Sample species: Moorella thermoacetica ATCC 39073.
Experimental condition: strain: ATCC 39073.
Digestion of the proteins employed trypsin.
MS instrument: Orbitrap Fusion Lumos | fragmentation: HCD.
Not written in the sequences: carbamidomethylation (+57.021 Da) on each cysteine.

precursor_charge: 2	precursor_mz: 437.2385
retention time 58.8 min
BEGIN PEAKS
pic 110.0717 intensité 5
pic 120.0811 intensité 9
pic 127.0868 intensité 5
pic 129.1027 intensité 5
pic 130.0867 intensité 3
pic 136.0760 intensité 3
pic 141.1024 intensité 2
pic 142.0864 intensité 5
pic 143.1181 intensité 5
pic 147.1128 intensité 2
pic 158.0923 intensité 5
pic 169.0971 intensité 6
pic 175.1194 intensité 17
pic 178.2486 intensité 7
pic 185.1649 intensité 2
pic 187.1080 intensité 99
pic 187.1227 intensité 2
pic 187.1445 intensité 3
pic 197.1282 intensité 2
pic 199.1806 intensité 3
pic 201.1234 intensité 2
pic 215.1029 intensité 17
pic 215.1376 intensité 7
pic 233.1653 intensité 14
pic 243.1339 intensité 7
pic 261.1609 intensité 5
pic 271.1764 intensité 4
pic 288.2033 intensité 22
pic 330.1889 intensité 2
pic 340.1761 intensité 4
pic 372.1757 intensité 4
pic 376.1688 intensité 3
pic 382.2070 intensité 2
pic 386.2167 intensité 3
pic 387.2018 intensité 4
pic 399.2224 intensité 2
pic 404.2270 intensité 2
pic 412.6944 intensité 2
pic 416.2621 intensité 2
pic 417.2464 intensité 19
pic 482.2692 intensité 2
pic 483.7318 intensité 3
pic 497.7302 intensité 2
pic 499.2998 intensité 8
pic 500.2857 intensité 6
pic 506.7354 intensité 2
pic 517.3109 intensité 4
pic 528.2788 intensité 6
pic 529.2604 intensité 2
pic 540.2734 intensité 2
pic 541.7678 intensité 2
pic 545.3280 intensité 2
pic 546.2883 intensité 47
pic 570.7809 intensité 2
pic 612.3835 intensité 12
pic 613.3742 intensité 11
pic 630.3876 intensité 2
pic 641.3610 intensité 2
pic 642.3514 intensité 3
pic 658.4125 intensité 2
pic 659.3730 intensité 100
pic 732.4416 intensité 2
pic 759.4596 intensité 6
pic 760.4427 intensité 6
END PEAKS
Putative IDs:
* DVLEELR 0.99
Modified residues: none
Formula: C37H64N10O14
Mass error: +2.4 ppm
Observed mass: 872.462 Da
Marked peaks:
- y1-NH3, 158.0923
- y1, 175.1194
- a2, 187.1080
- b2, 215.1029
- internal-LE-CO, 215.1376
- internal-LE, 243.1339
- y2-NH3, 271.1764
- y2, 288.2033
- y5 2+, 330.1889
- internal-LEE, 372.1757
- y3, 417.2464
- y4-H2O, 528.2788
- y4-NH3, 529.2604
- y4, 546.2883
- y5-H2O, 641.3610
- y5-NH3, 642.3514
- y5, 659.3730